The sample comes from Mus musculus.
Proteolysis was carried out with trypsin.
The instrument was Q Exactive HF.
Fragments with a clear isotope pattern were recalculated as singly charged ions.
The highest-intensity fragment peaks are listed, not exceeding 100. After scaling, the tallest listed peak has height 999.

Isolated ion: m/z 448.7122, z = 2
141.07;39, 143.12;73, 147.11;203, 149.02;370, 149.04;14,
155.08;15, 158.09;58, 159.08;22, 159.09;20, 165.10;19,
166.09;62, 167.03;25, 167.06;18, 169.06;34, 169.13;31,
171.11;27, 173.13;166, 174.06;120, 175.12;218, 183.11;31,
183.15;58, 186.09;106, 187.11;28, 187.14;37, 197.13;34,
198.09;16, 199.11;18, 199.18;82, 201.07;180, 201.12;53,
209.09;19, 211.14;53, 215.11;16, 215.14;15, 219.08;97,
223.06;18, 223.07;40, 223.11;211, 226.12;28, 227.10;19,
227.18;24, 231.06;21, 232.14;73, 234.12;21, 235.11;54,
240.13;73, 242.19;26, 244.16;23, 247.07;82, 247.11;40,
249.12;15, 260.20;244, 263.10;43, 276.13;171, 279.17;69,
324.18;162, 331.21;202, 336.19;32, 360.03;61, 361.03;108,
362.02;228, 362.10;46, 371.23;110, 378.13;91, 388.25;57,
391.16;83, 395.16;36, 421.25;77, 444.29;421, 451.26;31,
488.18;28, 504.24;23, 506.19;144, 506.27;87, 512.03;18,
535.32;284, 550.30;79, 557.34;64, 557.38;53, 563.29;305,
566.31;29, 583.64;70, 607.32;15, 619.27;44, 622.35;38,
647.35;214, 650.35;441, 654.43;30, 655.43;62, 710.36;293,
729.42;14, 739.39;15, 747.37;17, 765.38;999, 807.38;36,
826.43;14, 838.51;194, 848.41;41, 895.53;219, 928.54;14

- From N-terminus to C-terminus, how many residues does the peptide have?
  The peptide has 7 residues.

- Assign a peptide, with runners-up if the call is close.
  MDDFQLK (99%)

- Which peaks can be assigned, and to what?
  y1 at 147.11; a2 at 219.08; y2-18 at 242.19; b2 at 247.07; y2 at 260.20; b3 at 362.10; y3-17 at 371.23; internal-DDF at 378.13; y3 at 388.25; internal-DFQ at 391.16; internal-DFQL at 504.24; internal-DDFQ at 506.19; y4 at 535.32; y5 at 650.35; y6-18 at 747.37; y6 at 765.38